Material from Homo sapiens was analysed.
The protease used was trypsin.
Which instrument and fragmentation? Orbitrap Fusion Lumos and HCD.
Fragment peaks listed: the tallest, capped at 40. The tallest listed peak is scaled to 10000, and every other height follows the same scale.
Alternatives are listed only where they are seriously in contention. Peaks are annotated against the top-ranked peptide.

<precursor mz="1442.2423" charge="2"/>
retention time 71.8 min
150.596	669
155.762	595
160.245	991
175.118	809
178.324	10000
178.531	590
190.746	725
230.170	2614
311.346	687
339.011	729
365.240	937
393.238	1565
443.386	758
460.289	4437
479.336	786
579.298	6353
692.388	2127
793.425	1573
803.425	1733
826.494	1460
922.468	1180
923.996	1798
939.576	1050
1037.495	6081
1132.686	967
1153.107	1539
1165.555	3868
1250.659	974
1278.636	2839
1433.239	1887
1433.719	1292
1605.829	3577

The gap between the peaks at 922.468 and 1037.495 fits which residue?
Subtraction gives 115.027, which matches the residue mass of aspartate (D) (115.027).

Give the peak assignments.
175.118: y1+
230.170: tag ion
365.240: a1+
393.238: b1+
460.289: y4+
579.298: b3+
692.388: b4+
793.425: b5+
803.425: y12++
922.468: b6+
923.996: y14++
1037.495: b7+
1132.686: y8+
1153.107: y18++
1165.555: b8+
1278.636: b9+
1433.239: p-H2O++
1433.719: p-NH3++
1605.829: y12+

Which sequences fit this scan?
(tmt)-YADLTEDQLPSC(cam)ESLK(tmt)DTIAR, 0.99